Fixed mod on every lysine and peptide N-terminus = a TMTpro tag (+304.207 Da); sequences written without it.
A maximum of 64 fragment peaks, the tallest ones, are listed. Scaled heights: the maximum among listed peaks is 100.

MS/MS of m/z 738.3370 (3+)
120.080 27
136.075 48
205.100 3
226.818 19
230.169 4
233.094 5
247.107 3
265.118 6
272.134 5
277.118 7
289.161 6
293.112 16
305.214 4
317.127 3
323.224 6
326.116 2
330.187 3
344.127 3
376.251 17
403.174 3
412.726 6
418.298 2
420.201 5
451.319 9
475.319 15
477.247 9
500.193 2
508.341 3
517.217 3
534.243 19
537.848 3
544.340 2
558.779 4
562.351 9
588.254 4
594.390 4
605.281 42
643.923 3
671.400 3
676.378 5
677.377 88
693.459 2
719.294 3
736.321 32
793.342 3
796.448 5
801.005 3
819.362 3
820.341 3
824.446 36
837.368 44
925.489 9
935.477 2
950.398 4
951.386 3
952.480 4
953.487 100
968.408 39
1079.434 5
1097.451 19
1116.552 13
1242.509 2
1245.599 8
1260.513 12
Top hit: AVSDFEYEMTMANMNR
Certainty: 0.99
Modified residues: only the fixed ones | Calculated monoisotopic mass: 2211.9924 Da | Matched intensity: 86% | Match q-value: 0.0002 | Protein match: Phosphopantetheine adenylyltransferase (coaD, Q6MQ60) | Position in protein: 92-107 | Organism: Bdellovibrio bacteriovorus | Observed mass: 2211.989 Da | Order not fixed by the main ion series: N15-R16
Annotation: imm. F (120.080); imm. Y (136.075); int MT-CO (205.100); int MT (233.094); int EY-CO (265.118); y2-NH3 (272.134); int FE (277.118); y2 (289.161); int EY (293.112); intact tag (305.214); int MAN (317.127); b1 (376.251); y3-NH3 (403.174); y3 (420.201); b2 (475.319); y4-NH3 (517.217); y4 (534.243); b3-H2O (544.340); b3 (562.351); y5-NH3 (588.254); y5 (605.281); b4 (677.377); y6-NH3 (719.294); y6 (736.321); a5 (796.448); y7-H2O (819.362); y7-NH3 (820.341); b5 (824.446); y7 (837.368); a6 (925.489); b6-H2O (935.477); y8-H2O (950.398); y8-NH3 (951.386); b6 (953.487); y8 (968.408); y9-H2O (1079.434); y9 (1097.451); b7 (1116.552); y10-H2O (1242.509); b8 (1245.599); y10 (1260.513)

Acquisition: This one is from Bdellovibrio bacteriovorus HD100. Recorded for this sample: strain: HD100 and K-12 MG1655; material: cell pellet; genotype: wild type; medium: Ca/HEPES buffer. The protease here was trypsin. Spectrometer: Orbitrap Fusion Lumos.